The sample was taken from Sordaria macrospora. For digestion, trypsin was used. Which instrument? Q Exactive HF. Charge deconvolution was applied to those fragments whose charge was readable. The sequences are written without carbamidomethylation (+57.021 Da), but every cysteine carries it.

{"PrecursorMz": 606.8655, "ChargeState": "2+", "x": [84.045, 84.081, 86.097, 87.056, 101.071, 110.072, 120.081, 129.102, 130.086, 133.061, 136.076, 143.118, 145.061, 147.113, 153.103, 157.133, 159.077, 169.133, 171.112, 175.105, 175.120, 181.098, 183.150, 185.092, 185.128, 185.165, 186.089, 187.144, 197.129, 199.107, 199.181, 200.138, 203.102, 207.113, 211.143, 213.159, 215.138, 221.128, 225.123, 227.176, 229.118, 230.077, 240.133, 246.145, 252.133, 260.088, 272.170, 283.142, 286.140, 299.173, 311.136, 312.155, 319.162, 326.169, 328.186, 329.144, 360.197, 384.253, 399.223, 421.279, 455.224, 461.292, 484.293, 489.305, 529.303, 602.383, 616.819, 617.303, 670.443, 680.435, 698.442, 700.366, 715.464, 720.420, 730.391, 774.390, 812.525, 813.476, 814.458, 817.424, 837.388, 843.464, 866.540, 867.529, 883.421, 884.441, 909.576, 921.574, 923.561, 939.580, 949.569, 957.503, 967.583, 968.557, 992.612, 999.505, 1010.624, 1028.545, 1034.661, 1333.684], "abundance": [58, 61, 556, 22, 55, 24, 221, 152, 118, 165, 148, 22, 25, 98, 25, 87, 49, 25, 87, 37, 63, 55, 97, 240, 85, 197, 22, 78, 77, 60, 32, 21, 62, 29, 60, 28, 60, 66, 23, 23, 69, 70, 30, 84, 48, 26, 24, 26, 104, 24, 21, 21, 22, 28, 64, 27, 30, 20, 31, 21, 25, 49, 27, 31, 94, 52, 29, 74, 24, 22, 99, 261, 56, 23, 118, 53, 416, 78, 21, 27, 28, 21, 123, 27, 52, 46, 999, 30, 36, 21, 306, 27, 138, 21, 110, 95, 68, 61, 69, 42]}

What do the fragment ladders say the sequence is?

The 2+ precursor at m/z 606.8655 corresponds to a neutral mass of 1211.716 Da.

y ions in order from the C-terminus, measured from water plus a proton (19.018):
y1 147.113: +128.095 = K
y 489.305: +342.192 = a gap that may be R + W (this step gives no order)
y 602.383: +113.078 = L/I
y 715.464: +113.081 = L/I
y 812.525: +97.061 = P
y 909.576: +97.051 = P
y 1010.624: +101.048 = T
The whole peptide (MH+) lies 202.10 above the last y ion, matching a gap consistent with T + T

So far the sequence reads [202.10 Da]TPPLL[342.192 Da]K, with masses in place of the unread parts. L stands for leucine or isoleucine, which have the same mass.

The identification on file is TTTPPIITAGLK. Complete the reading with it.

Gap 202.10 -> TT (202.095)
Gap 342.192 -> TAGL (342.190)
Total: 1211.713 Da calculated, 1211.716 Da from the precursor.

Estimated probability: 99%
Assignments: imm(K-NH3) (84.081); imm(L/I) (86.097); y1-H2O (129.102); y1-NH3 (130.086); y1 (147.113); a2 (175.105); b2-H2O (185.092); b2 (203.102); b3-H2O (286.140); int PPII (421.279); y5 (489.305); y6 (602.383); y7-NH3 (698.442); y7 (715.464); y8 (812.525); y9 (909.576); y10-H2O (992.612); y10 (1010.624)